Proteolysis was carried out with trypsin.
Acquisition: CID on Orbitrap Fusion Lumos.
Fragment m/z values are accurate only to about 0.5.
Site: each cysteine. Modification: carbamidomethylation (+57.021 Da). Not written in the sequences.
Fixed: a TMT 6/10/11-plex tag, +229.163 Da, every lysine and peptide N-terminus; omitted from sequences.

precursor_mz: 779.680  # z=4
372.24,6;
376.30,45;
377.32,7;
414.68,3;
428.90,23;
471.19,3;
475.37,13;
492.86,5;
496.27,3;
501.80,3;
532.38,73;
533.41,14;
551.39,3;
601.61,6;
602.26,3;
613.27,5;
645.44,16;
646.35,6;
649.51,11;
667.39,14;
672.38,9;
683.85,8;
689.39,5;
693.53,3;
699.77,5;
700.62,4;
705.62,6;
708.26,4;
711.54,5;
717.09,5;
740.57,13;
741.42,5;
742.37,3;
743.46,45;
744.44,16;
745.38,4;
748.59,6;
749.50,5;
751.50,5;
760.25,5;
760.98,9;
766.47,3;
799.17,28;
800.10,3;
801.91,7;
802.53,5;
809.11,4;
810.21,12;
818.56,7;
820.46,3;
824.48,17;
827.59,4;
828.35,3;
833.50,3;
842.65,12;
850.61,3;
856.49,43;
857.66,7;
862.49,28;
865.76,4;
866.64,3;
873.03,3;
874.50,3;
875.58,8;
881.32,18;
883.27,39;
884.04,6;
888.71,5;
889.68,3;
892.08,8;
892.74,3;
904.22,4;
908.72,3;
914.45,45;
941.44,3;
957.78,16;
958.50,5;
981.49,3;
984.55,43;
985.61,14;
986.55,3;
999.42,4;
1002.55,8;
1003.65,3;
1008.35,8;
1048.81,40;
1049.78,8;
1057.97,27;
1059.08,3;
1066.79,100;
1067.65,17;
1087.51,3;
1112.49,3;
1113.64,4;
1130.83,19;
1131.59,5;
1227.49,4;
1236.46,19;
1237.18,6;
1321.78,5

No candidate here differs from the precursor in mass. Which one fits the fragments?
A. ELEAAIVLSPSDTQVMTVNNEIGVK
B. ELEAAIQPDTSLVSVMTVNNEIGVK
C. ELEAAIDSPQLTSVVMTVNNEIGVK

The answer is B, ELEAAIQPDTSLVSVMTVNNEIGVK. Ion matches (b and y): 16 for A, 20 for B and 18 for C.

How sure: 0.99
Peak identities:
376.30: y1
475.37: y2
532.38: y3
645.44: y4
1002.55: y7
667.39: y10^2
810.21: y13^2
1066.79: y18^2
1130.83: y19^2
672.38: b4
743.46: b5
856.49: b6
428.90: b6^2
984.55: b7
649.51: b10^2
799.17: b13^2
842.65: b14^2
892.08: b15^2
957.78: b16^2
1236.46: b21^2
740.57: b12-H2O^2
883.27: b15-H2O^2
1048.81: b18-H2O^2
377.32: y1 iso1
533.41: y3 iso1
646.35: y4 iso1
744.44: b5 iso1
857.66: b6 iso1
985.61: b7 iso1
1003.65: y7 iso1